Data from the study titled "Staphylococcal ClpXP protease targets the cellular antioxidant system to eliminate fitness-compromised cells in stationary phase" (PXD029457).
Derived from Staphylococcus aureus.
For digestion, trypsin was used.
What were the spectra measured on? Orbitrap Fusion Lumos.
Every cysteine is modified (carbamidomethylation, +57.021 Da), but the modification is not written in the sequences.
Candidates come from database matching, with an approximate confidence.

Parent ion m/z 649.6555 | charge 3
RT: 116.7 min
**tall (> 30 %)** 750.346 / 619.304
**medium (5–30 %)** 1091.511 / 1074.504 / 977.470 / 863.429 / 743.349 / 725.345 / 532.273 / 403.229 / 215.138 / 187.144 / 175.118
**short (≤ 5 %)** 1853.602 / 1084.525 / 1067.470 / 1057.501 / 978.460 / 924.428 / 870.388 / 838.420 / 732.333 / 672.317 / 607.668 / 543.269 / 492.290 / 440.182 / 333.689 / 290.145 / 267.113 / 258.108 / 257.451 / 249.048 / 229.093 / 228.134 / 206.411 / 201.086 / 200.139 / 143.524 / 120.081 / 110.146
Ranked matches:
* TIEQAEALNNIMSELDR (very high)
Mods: none
Theoretical neutral mass: 1945.9415 Da
Share of listed intensity explained: 81%
Bond coverage: 12 of 16
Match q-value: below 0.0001
Protein's organism: Staphylococcus aureus
Precursor neutral mass: 1945.945 Da
Residues whose order the peaks leave open: T1-I2, E3-E6
Interpreted peaks: y6 750.346, y5 619.304, a2 187.144, y7 863.429, y1 175.118, b7-H2O 725.345, b2 215.138, y8 977.470, y4 532.273, y9 1091.511, y3 403.229, b7 743.349, b10 1084.525, b6 672.317, y6-H2O 732.333, internal NN 229.093, y2 290.145, internal AE 201.086, internal LN 228.134, internal LN-CO 200.139, internal EQ 258.108